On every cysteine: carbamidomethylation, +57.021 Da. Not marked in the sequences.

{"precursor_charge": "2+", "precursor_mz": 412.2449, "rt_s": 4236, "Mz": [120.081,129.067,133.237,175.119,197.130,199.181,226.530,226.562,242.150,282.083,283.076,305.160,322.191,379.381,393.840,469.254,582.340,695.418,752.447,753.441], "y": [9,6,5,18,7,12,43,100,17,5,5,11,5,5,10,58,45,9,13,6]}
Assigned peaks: y1 +R 175.119 | y2 +F 322.191 | y3 +F 469.254 | y4 +I 582.340 | y5 +L 695.418 | y6 +G 752.447 | b2 +AG 129.067 | b3 +L 242.150 | y2-NH3 305.160 | imm(F) 120.081
Candidate: AGLIFFR
Match confidence: firm, 99%
Lower-ranked matches: none in contention
PTMs: none | Chemical formula: C41H62N10O8 | Calculated monoisotopic mass: 822.4752 Da | Precursor mass error: +0.0 ppm | Share of listed intensity explained: 49% | From protein: Serine hydroxymethyltransferase (FOMPIDRAFT_1166487, S8FG54) | Protein positions: 253-259 | Neutral mass: 822.475 Da

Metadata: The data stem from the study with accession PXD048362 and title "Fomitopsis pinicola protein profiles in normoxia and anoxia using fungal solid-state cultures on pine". The biological source of the sample is Fomitopsis pinicola. Digestion enzyme: trypsin. The mass spectrometer used for acquisition was Orbitrap Exploris 480.